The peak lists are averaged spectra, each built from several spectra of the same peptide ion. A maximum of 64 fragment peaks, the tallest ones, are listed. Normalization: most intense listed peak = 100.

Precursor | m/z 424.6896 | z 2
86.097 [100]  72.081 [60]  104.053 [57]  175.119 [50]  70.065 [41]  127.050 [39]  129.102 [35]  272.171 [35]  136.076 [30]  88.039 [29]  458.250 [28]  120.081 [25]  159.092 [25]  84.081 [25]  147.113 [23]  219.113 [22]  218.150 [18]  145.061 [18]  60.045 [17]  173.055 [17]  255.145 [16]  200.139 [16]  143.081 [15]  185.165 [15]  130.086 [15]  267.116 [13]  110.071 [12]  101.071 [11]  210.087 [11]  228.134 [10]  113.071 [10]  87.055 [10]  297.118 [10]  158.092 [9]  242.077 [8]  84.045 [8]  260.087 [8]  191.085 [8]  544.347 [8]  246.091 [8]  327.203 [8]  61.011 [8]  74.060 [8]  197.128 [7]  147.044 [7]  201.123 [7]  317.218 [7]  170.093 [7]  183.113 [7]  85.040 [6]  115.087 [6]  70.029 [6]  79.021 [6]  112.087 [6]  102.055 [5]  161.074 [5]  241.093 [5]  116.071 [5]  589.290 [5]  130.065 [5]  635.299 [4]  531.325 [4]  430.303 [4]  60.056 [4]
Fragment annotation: y1 +R 175.119; y2 +P 272.171; y3 +W 458.250; y4 +M 589.290; b2 +GD 173.055; b3 +S 260.087; y1-NH3 158.092; y2-NH3 255.145; b3-H2O 242.077; a2 145.061; imm(S) 60.045; imm(P) 70.065; imm(D) 88.039; imm(M) 104.053; imm(R-NH3) 112.087; imm(W) 159.092
Candidates, best first:
1. GDSMWPR | 0.99
PTMs: none | Formula: C36H53N11O11S | Calculated monoisotopic mass: 847.3647 Da

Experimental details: The sample material stems from Escherichia coli. Fragmentation was carried out by HCD.